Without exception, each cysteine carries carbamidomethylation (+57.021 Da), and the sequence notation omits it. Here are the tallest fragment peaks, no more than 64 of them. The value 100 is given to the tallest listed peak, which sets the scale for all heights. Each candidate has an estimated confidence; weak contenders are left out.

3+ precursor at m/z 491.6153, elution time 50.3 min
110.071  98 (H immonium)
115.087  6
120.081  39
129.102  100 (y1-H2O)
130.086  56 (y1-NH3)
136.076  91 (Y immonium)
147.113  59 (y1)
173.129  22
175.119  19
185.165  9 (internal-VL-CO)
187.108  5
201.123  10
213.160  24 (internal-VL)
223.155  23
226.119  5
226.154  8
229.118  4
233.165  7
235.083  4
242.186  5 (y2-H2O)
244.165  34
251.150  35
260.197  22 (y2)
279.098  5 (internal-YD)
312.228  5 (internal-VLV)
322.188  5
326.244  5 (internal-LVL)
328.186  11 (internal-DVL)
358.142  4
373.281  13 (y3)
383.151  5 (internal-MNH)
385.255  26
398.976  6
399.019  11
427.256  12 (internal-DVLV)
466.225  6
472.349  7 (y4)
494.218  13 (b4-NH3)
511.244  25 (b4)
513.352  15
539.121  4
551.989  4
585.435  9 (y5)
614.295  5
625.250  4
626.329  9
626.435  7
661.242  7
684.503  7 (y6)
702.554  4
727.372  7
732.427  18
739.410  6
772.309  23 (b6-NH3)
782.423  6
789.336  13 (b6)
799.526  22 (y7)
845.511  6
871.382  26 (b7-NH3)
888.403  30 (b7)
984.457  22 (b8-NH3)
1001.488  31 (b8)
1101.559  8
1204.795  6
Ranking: {"KMNHYDVLVLIK": "high, 99%"}
Monoisotopic mass: 1471.8221 Da; Error: +1.3 ppm; Explained intensity: 65%; Cleavages seen: 8 of 11; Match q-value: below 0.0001; Taxon: Schistosoma mansoni; Observed mass: 1471.824 Da; Residues whose order the peaks leave open: K1-H4
Likely co-fragmented peptide: HLFLDLPK, charge 2, m/z 491.79; its peaks: y2 at 244.165 | b2 at 251.150 | b5 at 626.329 | y6 at 732.427 | b6 at 739.410 | y7 at 845.511

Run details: Source organism: Schistosoma mansoni. Sample conditions: material: esophageal fragment; time: adult, 45 days after mouse infection. Proteolysis: trypsin.